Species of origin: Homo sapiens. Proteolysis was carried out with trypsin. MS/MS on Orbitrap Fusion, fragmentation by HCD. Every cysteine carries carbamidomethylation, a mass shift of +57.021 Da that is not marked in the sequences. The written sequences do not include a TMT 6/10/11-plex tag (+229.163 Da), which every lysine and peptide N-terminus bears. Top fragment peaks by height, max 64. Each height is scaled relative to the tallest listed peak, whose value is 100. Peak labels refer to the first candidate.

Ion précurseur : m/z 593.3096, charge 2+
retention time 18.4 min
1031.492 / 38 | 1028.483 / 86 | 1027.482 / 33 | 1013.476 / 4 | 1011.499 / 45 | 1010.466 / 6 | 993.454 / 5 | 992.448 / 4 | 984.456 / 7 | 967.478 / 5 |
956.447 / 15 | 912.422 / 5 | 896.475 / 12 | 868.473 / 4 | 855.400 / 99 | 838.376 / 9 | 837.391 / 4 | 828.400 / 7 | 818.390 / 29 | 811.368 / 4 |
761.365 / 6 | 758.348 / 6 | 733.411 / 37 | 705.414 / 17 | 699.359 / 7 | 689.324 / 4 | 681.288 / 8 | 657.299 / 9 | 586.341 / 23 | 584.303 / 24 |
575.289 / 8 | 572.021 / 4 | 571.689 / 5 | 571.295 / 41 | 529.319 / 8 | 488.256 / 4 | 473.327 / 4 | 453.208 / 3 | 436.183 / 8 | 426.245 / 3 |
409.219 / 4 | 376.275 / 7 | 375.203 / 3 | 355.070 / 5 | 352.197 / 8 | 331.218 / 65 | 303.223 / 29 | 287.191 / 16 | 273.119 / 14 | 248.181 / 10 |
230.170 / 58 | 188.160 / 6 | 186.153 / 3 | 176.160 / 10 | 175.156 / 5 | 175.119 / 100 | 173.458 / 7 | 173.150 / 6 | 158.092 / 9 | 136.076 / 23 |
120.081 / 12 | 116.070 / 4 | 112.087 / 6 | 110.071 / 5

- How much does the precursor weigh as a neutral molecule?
  1184.605 Da, i.e. (m/z − 1.00728) × 2.

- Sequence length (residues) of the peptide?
  Residues: 8.

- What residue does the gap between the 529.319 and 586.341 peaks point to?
  Spacing 57.022 -> glycine (G), residue mass 57.021.

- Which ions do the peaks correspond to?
  175.119 -> y1; 453.208 -> y3; 657.299 -> y5; 758.348 -> y6; 855.400 -> y7; 331.218 -> b1; 529.319 -> b3; 586.341 -> b4; 733.411 -> b5; 896.475 -> b6; 1011.499 -> b7; 158.092 -> y1-NH3; 273.119 -> y2-NH3; 436.183 -> y3-NH3; 837.391 -> y7-H2O; 838.376 -> y7-NH3; 303.223 -> a1; 705.414 -> a5; 868.473 -> a6; 584.303 -> precursor-H2O++; 681.288 -> internal-PTGFYD; 112.087 -> immonium R-NH3; 120.081 -> immonium F; 136.076 -> immonium Y; 230.170 -> cleaved tag

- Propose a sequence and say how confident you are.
  TPTGFYDR 0.99

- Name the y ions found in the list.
  y1, y3, y5, y6 and y7.

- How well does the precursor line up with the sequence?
  Calculated m/z: 593.3087; error: +1.5 ppm.